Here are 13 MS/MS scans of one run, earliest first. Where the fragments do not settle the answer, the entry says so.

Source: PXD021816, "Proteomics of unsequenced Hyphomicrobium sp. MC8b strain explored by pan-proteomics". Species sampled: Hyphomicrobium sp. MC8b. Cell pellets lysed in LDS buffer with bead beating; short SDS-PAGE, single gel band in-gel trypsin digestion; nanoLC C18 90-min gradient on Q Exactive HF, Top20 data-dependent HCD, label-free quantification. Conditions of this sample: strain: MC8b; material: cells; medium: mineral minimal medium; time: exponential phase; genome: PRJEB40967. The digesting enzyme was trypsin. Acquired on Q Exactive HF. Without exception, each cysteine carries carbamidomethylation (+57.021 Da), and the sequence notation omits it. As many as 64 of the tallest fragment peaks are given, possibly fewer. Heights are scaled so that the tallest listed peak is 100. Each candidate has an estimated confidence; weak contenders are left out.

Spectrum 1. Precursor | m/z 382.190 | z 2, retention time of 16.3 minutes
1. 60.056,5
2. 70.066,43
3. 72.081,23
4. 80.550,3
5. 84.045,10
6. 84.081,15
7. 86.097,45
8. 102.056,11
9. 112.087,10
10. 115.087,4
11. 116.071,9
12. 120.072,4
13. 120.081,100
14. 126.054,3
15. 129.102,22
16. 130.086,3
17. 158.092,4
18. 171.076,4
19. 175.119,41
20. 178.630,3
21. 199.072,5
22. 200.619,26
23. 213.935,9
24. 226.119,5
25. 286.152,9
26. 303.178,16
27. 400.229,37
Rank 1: no confident match
Precursor neutral mass: 762.365 Da

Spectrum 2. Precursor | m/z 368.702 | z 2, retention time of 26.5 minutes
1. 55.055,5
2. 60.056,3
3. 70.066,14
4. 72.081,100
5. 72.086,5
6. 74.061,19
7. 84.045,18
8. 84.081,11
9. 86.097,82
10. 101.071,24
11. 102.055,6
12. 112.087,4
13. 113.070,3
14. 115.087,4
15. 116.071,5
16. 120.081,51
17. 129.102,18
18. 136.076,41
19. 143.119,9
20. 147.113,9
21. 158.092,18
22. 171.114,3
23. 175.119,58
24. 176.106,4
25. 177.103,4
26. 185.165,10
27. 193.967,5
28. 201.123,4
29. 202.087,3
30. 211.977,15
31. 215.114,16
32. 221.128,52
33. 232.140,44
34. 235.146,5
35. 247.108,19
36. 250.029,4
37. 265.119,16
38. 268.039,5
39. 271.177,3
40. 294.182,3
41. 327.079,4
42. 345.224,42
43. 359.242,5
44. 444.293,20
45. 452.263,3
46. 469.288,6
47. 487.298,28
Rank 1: no reliable match
Precursor neutral mass: 735.389 Da

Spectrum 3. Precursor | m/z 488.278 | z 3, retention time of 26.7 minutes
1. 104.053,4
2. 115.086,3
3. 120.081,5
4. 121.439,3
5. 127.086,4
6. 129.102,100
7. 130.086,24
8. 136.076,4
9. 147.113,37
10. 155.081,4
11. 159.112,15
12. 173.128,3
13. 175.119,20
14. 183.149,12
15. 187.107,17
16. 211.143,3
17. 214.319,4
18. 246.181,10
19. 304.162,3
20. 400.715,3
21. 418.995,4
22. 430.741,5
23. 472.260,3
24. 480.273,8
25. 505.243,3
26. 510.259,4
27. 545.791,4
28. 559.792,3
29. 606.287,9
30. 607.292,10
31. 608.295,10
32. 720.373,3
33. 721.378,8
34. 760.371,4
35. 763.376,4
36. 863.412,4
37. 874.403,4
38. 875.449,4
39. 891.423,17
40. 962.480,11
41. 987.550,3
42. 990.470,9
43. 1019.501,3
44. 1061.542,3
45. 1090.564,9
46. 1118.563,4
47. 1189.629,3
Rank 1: not identified
Precursor neutral mass: 1461.812 Da

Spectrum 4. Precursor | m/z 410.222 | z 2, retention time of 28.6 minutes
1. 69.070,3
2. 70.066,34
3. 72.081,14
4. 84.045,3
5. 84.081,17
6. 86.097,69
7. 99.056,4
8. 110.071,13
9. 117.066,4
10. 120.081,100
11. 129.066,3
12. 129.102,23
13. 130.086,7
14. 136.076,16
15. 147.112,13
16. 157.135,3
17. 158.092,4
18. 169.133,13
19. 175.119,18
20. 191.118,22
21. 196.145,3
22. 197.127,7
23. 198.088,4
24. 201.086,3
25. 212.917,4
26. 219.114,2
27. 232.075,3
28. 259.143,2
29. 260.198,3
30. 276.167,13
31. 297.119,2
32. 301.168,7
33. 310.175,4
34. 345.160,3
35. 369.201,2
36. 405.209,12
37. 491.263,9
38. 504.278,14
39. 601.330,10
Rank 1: AFPVETR (strong, 85%)
Modified residues: none | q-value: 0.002 | Protein: ATP-dependent helicase HrpB (SAMN04488557_3091, A0A1I7NRK1) | Precursor neutral mass: 818.429 Da | Residues whose order the peaks leave open: A1-F2
Fragment assignments: P immonium (70.07), V immonium (72.08), E-H2O immonium (84.05), F immonium (120.08), y1-NH3 (158.09), int. PV-CO (169.13), y1 (175.12), a2 (191.12), int. PV (197.13), b2 (219.11), y2-NH3 (259.14), y2 (276.17), y5^2 (301.17), y3 (405.21), y4 (504.28), y5 (601.33)

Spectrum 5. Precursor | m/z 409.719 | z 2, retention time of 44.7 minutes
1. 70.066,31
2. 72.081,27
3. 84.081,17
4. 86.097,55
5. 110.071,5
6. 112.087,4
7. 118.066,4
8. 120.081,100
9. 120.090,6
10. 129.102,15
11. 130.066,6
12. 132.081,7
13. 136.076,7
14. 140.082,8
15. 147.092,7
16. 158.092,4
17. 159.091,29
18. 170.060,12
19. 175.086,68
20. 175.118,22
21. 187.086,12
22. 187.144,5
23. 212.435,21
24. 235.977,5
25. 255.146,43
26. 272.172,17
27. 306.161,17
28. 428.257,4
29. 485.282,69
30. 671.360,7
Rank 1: FWGGVPR (strong, 95%)
Modified residues: none | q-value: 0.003 | Precursor neutral mass: 817.423 Da | Residues whose order the peaks leave open: G4-V5
Fragment assignments: P immonium (70.07), V immonium (72.08), R-NH3 immonium (112.09), F immonium (120.08), y1-NH3 (158.09), W immonium (159.09), y1 (175.12), y2-NH3 (255.15), y2 (272.17), a2 (306.16), y4 (428.26), y5 (485.28), y6 (671.36)

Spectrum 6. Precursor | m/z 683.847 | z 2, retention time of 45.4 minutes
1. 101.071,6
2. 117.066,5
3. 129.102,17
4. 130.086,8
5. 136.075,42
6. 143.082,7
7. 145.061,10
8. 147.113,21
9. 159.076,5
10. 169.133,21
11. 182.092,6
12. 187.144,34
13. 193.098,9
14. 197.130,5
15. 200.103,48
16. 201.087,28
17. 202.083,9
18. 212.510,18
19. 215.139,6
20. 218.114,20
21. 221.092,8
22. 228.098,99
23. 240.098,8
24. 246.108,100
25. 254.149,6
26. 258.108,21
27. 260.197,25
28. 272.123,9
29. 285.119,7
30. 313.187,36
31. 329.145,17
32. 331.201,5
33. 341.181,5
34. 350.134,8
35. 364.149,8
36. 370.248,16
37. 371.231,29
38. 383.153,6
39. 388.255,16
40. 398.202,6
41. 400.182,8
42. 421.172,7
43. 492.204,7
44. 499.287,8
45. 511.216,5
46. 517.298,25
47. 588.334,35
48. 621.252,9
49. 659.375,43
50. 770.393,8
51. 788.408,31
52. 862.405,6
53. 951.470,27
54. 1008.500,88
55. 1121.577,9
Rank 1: unknown
Precursor neutral mass: 1365.679 Da

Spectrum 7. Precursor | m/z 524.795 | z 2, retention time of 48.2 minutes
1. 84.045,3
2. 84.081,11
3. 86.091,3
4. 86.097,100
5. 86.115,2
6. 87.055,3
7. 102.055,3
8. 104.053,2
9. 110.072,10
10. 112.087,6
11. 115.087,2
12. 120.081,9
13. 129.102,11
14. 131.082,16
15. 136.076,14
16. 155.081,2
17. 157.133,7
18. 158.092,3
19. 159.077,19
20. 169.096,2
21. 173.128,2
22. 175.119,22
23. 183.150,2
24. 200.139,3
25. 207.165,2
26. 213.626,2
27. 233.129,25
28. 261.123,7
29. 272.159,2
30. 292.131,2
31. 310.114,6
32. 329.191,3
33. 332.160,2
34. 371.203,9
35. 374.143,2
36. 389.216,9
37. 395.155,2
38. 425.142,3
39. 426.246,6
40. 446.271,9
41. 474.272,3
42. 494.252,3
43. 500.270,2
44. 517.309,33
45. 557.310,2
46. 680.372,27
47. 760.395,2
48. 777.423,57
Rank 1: SALPYAGLTR (strong, 85%)
Modified residues: none | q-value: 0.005 | Protein: ATP-dependent helicase Lhr and Lhr-like helicase (SAMN04488557_0691, A0A1I7MXS7) | Precursor neutral mass: 1047.575 Da | Residues whose order the peaks leave open: S1-A2, G7-T9
Fragment assignments: L/I immonium (86.10), R-NH3 immonium (112.09), a2 (131.08), Y immonium (136.08), y1-NH3 (158.09), b2 (159.08), y1 (175.12), int. PY-CO (233.13), int. PY (261.12), b3 (272.16), int. YAG (292.13), int. PYA (332.16), y7^2 (389.22), y4 (446.27), y5 (517.31), y6 (680.37), y7-NH3 (760.40), y7 (777.42)

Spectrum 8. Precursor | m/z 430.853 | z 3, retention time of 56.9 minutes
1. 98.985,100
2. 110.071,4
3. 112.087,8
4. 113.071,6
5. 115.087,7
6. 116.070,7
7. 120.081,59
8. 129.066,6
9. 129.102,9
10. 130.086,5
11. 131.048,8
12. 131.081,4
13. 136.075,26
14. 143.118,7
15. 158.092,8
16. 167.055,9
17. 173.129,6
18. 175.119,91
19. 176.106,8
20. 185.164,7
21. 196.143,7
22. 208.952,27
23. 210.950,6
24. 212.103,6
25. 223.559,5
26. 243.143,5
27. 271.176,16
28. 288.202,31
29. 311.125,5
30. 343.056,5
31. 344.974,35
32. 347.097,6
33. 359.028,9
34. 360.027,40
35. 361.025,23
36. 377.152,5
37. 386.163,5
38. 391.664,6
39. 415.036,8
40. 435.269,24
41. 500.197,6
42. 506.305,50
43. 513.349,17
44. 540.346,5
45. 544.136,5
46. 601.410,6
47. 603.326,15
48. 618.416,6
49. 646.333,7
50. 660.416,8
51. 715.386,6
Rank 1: unknown
Precursor neutral mass: 1289.537 Da

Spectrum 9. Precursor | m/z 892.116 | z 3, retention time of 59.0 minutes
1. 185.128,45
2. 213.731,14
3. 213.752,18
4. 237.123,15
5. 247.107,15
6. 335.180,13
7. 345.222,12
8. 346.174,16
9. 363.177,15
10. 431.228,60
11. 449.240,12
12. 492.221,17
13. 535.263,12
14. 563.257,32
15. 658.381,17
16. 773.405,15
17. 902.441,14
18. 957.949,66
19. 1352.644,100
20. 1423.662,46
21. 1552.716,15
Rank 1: none found
Precursor neutral mass: 2673.326 Da

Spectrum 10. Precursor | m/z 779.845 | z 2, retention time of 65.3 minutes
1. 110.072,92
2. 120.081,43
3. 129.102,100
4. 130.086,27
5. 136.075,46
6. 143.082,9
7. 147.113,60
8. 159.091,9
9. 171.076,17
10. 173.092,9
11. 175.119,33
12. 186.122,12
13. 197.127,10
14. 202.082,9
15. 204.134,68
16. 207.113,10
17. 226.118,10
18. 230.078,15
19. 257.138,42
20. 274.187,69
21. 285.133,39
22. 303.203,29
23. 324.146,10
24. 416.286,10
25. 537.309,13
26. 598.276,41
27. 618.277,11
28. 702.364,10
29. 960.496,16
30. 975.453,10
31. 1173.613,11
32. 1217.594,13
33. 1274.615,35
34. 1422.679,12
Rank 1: no peptide assigned
Precursor neutral mass: 1557.675 Da

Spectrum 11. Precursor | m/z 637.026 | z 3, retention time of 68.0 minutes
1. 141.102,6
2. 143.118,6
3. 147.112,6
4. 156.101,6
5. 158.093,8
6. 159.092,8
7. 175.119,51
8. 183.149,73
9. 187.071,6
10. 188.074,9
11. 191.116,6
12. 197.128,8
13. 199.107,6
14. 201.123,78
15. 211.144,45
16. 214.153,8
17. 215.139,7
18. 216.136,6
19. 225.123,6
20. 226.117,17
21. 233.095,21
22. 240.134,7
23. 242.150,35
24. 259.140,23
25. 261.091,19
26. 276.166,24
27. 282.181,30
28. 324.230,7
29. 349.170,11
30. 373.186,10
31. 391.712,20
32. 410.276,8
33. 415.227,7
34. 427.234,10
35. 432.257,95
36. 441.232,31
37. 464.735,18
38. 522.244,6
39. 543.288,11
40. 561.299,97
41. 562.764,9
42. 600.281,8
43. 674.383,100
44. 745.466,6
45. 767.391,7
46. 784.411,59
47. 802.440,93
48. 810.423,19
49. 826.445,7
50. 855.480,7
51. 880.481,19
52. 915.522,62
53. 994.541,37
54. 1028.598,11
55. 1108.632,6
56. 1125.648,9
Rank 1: no confident match
Precursor neutral mass: 1908.056 Da

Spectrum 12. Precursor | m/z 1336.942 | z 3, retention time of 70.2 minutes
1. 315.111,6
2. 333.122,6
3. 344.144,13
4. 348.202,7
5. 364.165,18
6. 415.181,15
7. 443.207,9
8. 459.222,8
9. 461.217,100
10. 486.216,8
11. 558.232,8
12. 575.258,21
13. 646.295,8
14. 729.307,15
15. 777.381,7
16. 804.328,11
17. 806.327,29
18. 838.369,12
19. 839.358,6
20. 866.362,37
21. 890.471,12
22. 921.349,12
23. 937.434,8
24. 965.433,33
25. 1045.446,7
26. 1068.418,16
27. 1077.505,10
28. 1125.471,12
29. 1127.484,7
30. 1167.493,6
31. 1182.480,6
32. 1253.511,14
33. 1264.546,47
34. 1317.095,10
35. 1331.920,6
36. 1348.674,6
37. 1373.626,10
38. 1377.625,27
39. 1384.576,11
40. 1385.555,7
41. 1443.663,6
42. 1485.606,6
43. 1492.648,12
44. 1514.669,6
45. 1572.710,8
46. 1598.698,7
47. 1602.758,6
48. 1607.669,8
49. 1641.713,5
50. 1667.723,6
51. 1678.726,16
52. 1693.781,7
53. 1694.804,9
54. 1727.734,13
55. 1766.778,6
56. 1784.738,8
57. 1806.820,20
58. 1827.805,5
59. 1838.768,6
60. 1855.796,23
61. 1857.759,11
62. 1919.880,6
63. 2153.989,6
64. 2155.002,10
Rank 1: none found
Precursor neutral mass: 4007.804 Da

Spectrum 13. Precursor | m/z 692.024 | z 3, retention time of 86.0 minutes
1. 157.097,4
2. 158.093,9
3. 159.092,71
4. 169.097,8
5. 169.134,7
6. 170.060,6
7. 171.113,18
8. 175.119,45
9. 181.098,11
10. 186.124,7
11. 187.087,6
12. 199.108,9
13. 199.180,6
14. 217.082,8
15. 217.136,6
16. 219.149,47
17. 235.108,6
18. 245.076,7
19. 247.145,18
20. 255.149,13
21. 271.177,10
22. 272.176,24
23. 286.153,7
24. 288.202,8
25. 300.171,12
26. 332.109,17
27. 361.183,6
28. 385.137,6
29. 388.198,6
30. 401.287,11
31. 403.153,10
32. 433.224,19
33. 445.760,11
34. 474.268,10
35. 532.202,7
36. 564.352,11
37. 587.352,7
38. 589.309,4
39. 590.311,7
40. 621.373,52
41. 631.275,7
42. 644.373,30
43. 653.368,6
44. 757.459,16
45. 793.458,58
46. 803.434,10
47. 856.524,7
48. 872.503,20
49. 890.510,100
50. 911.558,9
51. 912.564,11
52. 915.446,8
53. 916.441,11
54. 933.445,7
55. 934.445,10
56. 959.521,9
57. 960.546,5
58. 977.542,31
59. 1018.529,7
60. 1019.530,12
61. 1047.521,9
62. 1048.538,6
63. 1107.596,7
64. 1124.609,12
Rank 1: no peptide assigned
Precursor neutral mass: 2073.050 Da